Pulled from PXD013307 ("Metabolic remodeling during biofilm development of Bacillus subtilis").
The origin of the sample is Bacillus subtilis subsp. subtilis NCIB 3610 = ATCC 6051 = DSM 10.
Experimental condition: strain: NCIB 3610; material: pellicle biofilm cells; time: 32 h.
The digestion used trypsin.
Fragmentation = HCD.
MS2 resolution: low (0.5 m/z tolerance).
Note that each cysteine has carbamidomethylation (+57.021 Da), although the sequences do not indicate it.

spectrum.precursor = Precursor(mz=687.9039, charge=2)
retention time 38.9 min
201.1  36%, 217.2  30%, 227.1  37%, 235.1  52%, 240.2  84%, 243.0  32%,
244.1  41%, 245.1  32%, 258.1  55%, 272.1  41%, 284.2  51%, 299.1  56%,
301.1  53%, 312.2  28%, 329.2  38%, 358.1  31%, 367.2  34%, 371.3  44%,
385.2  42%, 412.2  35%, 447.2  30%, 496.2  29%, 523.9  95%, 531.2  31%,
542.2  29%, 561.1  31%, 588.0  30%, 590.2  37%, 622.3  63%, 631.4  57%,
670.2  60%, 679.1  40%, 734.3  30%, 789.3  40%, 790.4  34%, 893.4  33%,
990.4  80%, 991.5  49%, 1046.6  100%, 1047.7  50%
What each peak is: y5 561.1; y9 1046.6; y9²⁺ 523.9; y11²⁺ 588.0; y12²⁺ 631.4; b2 201.1; b3 258.1; b4 329.2; b3-H2O 240.2; b4-NH3 312.2; p-H2O²⁺ 679.1; y9+i 1047.7
Sequences that fit:
* LSGAPFIKIEATK (strong, 90%)
Mods: none
Elemental formula: C64H107N15O18
Theoretical neutral mass: 1373.7919 Da
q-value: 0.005
From protein: ATP-dependent protease ATPase subunit ClpY (clpY, P39778)
Species: Bacillus subtilis
Neutral mass: 1373.793 Da